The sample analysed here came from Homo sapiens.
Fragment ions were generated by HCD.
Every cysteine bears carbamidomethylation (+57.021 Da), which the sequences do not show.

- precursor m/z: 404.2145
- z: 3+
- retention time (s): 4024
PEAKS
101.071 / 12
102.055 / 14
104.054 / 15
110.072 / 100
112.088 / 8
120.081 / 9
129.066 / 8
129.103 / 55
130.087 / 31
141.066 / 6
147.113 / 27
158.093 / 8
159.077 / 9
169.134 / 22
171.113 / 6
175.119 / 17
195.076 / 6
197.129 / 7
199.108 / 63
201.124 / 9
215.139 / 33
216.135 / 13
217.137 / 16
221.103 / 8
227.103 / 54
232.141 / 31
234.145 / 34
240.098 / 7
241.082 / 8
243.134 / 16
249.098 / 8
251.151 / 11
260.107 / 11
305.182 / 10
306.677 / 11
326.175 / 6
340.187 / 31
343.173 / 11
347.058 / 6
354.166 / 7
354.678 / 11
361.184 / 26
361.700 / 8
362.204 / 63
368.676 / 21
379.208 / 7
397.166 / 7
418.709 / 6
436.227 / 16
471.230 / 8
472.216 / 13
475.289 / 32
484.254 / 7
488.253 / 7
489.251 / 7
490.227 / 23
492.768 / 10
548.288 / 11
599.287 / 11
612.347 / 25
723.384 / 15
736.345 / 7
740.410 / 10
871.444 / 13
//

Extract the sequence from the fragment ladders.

Precursor: m/z 404.2145; charge: 3+; neutral mass: 1209.622 Da.

y series | from C-terminus | start H2O + H+ (19.018):
y1 147.113: +128.095 = K
y2 234.145: +87.032 = S
y3 305.182: +71.037 = A
y4 362.204: +57.022 = G
y5 475.289: +113.085 = L/I
y6 612.347: +137.058 = H
y7 740.410: +128.063 = Q
y8 871.444: +131.034 = M
The gap from the last y ion to the whole peptide (MH+) is 339.18, which corresponds to an unread stretch

b ions read from the N-terminal end; the starting point is a proton (1.007):
b2 227.103: +226.096 = a gap (could be E + P, in either order)
b3 340.187: +113.084 = L/I
b4 471.230: +131.043 = M
b5 599.287: +128.057 = Q
b6 736.345: +137.058 = H

These singly charged ions give only part of the sequence: <gap 226.096>LMQHLGASK. Any L could be I.

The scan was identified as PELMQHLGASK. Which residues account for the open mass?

226.096 = PE (calculated 226.095)
Calculated mass 1209.618 Da; observed 1209.622 Da.

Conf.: 99%
Fragment ions:
110.072,H immonium
199.108,a2
362.204,y4
129.103,y1-H2O
227.103,b2
234.145,y2
215.139,int(EL-CO)
475.289,y5
340.187,b3
130.087,y1-NH3
147.113,y1
612.347,y6
368.676,b6 2+
436.227,y8 2+
243.134,int(EL)
104.054,M immonium
723.384,y7-NH3
102.055,E immonium
216.135,y2-H2O
871.444,y8
101.071,Q immonium
599.287,b5
260.107,int(MQ)
548.288,y10-H2O 2+
306.677,y6 2+
251.151,int(HL)
492.768,y9 2+
305.182,y3
740.410,y7
159.077,int(AS)
361.700,y7-H2O 2+
471.230,b4
129.066,int(GA)
379.208,int(QHL)
736.345,b6
397.166,int(MQH)
484.254,y9-NH3 2+
489.251,b9 2+
141.066,int(AS-H2O)
171.113,int(LG)